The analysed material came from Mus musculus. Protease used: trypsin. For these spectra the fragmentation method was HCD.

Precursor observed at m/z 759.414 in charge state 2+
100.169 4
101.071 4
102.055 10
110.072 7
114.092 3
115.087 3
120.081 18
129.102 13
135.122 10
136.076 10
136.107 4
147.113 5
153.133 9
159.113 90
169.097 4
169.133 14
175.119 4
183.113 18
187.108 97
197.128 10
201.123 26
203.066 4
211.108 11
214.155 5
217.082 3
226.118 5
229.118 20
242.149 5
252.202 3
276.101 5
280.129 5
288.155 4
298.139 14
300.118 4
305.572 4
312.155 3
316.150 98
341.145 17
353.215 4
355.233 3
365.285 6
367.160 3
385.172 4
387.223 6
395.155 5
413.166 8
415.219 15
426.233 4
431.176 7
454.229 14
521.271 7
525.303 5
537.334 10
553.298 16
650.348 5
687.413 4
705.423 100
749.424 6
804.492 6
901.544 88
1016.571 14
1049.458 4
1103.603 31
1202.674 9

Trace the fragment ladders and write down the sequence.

The precursor sits at m/z 759.414 with charge 2+, so the neutral mass is 1516.813 Da.

From the C-terminus, the y series, with water plus one proton (19.018) as its origin:
y1 153.133: +134.115 = K(+6.02)
y2 252.202: +99.069 = V
y3 365.285: +113.083 = L/I
y5 537.334: +172.049 = maybe D + G; order not shown
y7 705.423: +168.089 = maybe A + P; order not shown
y8 804.492: +99.069 = V
y9 901.544: +97.052 = P
y10 1016.571: +115.027 = D
y11 1103.603: +87.032 = S
y12 1202.674: +99.071 = V
What is left from the last y ion to MH+: 315.15 = a gap, not read here

From a start of one proton (1.007), the b ions read from the N-terminal end:
b2 187.108: +186.101 = maybe S + V; order not shown
b3 316.150: +129.042 = E
b4 415.219: +99.069 = V

Together the steps give [186.101]EVSDPV[168.089][172.049]LVK[Label:13C(6)], with each open stretch written as its mass. L = Leu or Ile.

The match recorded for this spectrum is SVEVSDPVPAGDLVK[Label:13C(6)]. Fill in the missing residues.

SV weighs 186.100, for the gap of 186.101.
PA weighs 168.090, for the gap of 168.089.
GD weighs 172.048, for the gap of 172.049.
Calculated mass 1516.808 Da; observed 1516.813 Da.

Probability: 99%
Explained peaks: {"y1 +K[Label:13C(6)]": 153.133, "y2 +V": 252.202, "y3 +L": 365.285, "y5 +GD": 537.334, "y7 +PA": 705.423, "y7^2+": 353.215, "y8 +V": 804.492, "y9 +P": 901.544, "y10 +D": 1016.571, "y11 +S": 1103.603, "y12 +V": 1202.674, "b2 +SV": 187.108, "b3 +E": 316.150, "b4 +V": 415.219, "y1-18": 135.122, "y1-17": 136.107, "y7-18": 687.413, "b2-18": 169.097, "b3-18": 298.139, "a2": 159.113, "a3": 288.155, "a4": 387.223, "int(PV-28)": 169.133, "int(PV)": 197.128, "int(VE-28)": 201.123, "int(SD)": 203.066, "int(VE-18)": 211.108, "int(PAG)": 226.118, "int(VE)": 229.118, "int(SDP)": 300.118, "int(DPV)": 312.155, "int(PAGD)": 341.145, "int(EVSD)": 431.176, "int(PAGDL)": 454.229, "int(PAGDLV)": 553.298, "imm. E": 102.055}